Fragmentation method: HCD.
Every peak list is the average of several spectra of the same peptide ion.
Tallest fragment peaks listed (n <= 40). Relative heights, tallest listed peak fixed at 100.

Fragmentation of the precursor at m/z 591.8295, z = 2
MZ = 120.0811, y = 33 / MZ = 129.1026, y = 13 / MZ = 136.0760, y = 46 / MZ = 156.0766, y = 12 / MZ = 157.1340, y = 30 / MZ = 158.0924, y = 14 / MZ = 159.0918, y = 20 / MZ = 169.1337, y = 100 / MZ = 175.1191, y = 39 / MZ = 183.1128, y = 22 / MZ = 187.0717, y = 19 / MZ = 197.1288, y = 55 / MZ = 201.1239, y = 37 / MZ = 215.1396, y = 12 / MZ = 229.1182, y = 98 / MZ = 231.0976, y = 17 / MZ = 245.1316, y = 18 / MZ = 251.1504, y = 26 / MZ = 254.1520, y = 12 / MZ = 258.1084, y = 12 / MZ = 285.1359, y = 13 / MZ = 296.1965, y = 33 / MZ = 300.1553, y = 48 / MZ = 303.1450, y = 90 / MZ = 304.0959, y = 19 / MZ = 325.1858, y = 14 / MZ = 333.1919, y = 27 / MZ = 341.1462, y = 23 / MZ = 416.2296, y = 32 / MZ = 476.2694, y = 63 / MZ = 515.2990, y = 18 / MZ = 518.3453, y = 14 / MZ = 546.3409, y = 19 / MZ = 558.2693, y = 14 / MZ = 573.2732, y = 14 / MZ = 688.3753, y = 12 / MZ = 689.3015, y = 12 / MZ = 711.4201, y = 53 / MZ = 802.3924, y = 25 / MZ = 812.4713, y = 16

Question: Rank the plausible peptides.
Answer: IDAATPVVLHF, confident, 99%

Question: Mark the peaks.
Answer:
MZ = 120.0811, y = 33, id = immonium F / MZ = 129.1026, y = 13, id = unassigned / MZ = 136.0760, y = 46, id = unassigned / MZ = 156.0766, y = 12, id = unassigned / MZ = 157.1340, y = 30, id = unassigned / MZ = 158.0924, y = 14, id = unassigned / MZ = 159.0918, y = 20, id = unassigned / MZ = 169.1337, y = 100, id = unassigned / MZ = 175.1191, y = 39, id = unassigned / MZ = 183.1128, y = 22, id = unassigned / MZ = 187.0717, y = 19, id = unassigned / MZ = 197.1288, y = 55, id = unassigned / MZ = 201.1239, y = 37, id = a2 / MZ = 215.1396, y = 12, id = unassigned / MZ = 229.1182, y = 98, id = b2 / MZ = 231.0976, y = 17, id = unassigned / MZ = 245.1316, y = 18, id = unassigned / MZ = 251.1504, y = 26, id = unassigned / MZ = 254.1520, y = 12, id = unassigned / MZ = 258.1084, y = 12, id = internal DAA / MZ = 285.1359, y = 13, id = y2-H2O / MZ = 296.1965, y = 33, id = internal PVV / MZ = 300.1553, y = 48, id = b3 / MZ = 303.1450, y = 90, id = y2 / MZ = 304.0959, y = 19, id = unassigned / MZ = 325.1858, y = 14, id = unassigned / MZ = 333.1919, y = 27, id = unassigned / MZ = 341.1462, y = 23, id = unassigned / MZ = 416.2296, y = 32, id = y3 / MZ = 476.2694, y = 63, id = unassigned / MZ = 515.2990, y = 18, id = y4 / MZ = 518.3453, y = 14, id = unassigned / MZ = 546.3409, y = 19, id = internal PVVLH / MZ = 558.2693, y = 14, id = unassigned / MZ = 573.2732, y = 14, id = unassigned / MZ = 688.3753, y = 12, id = unassigned / MZ = 689.3015, y = 12, id = unassigned / MZ = 711.4201, y = 53, id = y6 / MZ = 802.3924, y = 25, id = unassigned / MZ = 812.4713, y = 16, id = y7

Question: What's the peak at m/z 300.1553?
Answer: Identity of m/z 300.1553: b3 - the first 3 residues (IDA), charge 1+.